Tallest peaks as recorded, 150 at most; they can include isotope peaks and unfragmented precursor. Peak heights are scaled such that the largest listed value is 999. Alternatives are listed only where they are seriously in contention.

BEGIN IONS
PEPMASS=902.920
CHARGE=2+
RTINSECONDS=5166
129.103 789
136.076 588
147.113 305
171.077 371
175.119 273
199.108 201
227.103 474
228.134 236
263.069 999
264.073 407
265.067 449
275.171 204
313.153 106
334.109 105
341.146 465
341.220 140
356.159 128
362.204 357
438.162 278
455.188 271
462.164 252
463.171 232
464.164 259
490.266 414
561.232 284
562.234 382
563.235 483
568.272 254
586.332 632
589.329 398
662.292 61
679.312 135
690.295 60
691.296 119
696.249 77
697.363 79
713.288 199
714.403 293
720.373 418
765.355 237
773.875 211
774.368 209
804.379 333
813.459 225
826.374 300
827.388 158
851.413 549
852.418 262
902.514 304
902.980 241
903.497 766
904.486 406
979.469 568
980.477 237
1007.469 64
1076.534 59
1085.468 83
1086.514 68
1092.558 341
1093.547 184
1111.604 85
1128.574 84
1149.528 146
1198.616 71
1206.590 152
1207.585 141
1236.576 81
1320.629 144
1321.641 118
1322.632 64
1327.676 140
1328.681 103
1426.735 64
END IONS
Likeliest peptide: (pyro)-QFPENNLQMMVQSGAK
ID confidence: 99%
Calculated mass: 1803.8284 Da
Explained intensity: 39%
Backbone bonds with an ion: 13 of 15
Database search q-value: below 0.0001
From protein: DNA-directed RNA polymerase I subunit RPA1 (Polr1a, O35134)
Labelled peaks: 129.103: y(1)-H2O; 147.113: y(1); 275.171: y(3); 341.146: int PEN; 356.159: b(3); 362.204: y(4); 455.188: int PENN; 490.266: y(5); 568.272: int PENNL; 589.329: y(6); 696.249: b(6)-NH3; 713.288: b(6); 720.373: y(7); 765.355: y(14)-NH3 2+; 773.875: y(14) 2+; 826.374: b(7); 851.413: y(8); 852.418: y(8) isotope; 979.469: y(9); 980.477: y(9) isotope; 1085.468: b(9); 1092.558: y(10); 1206.590: y(11); 1207.585: y(11) isotope; 1320.629: y(12); 1321.641: y(12) isotope

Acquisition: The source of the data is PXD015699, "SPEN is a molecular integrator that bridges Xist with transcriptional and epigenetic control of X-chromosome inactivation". The sample was sourced from Mus musculus. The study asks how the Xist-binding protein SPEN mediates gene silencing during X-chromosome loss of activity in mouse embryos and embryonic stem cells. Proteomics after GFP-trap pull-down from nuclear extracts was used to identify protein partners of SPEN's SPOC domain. Conditions of this sample: material: nuclear extract; extract: GFP-trap immunoprecipitate. The proteins were cleaved with trypsin. Instrument used: Q Exactive HF-X. Fragmentation used: HCD.